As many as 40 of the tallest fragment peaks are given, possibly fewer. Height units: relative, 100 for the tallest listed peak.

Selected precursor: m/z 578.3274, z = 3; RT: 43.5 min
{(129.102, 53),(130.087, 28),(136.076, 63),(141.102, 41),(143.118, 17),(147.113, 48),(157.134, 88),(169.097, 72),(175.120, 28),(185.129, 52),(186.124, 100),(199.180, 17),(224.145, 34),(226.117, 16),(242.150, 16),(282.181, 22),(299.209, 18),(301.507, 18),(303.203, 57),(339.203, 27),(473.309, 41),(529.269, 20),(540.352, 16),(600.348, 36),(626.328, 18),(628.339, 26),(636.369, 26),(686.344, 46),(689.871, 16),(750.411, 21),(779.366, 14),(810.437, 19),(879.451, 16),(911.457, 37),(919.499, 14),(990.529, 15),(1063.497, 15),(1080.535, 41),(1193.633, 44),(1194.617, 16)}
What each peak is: y_1 147.113, y_3 303.203, y_5 473.309, y_6 636.369, y_7 750.411, y_8 879.451, y_10 1080.535, y_12(2+) 689.871, y_15(2+) 810.437, b_2 185.129, b_3 242.150, b_5 540.352, y_1-H2O 129.102, y_1-NH3 130.087, y_10-NH3 1063.497, a_2 157.134, LK(cam) internal 299.209, Imm-Y 136.076
ID: LAGLK(cam)LSNENYGIGVK [fairly confident, 90%]
PTMs: carbamidomethylation on K5 | Theoretical neutral mass: 1731.9519 Da | Precursor mass error: +4.9 ppm | Bond coverage: 12 of 15 | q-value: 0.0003 | Protein match: Glutamate ABC transporter substrate-binding protein (OGH68_27325, A0ABY6ICR7) | Organism: Streptomyces peucetius | Order not shown by the fragments: S7-N8, G12-I13, G14-V15

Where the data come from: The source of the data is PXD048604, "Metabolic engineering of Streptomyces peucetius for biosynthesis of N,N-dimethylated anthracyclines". The sample material stems from Streptomyces peucetius subsp. caesius. Protein digestion was performed with trypsin. Instrument: Q Exactive HF, HCD.